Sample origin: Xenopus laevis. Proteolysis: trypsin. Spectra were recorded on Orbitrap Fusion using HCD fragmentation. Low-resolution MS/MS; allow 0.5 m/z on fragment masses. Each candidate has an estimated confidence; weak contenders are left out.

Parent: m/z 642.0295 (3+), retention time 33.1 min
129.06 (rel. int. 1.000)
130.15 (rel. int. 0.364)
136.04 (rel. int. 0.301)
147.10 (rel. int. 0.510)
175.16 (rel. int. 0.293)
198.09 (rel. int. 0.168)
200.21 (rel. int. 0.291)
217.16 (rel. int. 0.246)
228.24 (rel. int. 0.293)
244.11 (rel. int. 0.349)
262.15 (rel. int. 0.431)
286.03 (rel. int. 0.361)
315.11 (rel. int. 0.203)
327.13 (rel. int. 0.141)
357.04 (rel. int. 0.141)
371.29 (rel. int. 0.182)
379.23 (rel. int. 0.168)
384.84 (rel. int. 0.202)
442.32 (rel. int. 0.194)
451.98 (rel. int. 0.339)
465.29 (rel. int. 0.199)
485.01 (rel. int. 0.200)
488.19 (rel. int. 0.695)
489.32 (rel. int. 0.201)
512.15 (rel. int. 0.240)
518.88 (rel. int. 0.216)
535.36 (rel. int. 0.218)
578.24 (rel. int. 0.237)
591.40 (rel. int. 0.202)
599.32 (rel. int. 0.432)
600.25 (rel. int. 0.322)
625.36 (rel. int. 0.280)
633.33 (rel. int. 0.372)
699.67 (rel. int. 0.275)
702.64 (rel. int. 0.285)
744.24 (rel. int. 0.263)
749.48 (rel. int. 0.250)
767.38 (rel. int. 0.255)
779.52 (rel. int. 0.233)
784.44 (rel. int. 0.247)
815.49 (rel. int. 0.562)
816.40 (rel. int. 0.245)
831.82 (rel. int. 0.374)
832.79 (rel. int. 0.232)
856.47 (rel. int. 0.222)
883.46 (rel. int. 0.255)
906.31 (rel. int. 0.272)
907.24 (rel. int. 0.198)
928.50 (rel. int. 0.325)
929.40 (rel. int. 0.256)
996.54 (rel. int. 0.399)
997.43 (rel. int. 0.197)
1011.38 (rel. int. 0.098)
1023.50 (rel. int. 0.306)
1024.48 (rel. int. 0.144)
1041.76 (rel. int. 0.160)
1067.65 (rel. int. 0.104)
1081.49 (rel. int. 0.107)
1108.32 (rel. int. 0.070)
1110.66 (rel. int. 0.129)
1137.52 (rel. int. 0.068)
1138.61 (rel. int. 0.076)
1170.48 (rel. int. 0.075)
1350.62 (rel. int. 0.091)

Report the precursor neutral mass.
With 1.00728 as the proton mass, (m/z − 1.00728) × 3 = 1923.067 Da.

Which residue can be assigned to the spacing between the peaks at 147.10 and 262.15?
A residue mass of 115.03, that of aspartate (D), matches the observed gap of 115.05.

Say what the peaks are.
129.06: y1-H2O
147.10: y1
200.21: b4++
244.11: y2-H2O
262.15: y2
286.03: b3
442.32: b8++
488.19: y4
489.32: y4 M+1
512.15: b14+++ or y9-H2O++
699.67: y12++
744.24: y6
767.38: b7-NH3 or b14++
784.44: b7
815.49: y7
816.40: y7 M+1
831.82: b15++
883.46: b8
906.31: y16++
928.50: y8
996.54: b9
997.43: b9 M+1

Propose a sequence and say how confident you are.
{"LGDIQKEVLIAKQPEDK": 0.99}

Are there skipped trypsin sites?
2, on the C-terminal side of K6 and K12.

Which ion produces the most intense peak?
Peak m/z 129.06 -> y1-H2O: the last residue (K), charge 1+ after loss of water.

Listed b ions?
b3, b4, b7, b8, b9 and b15.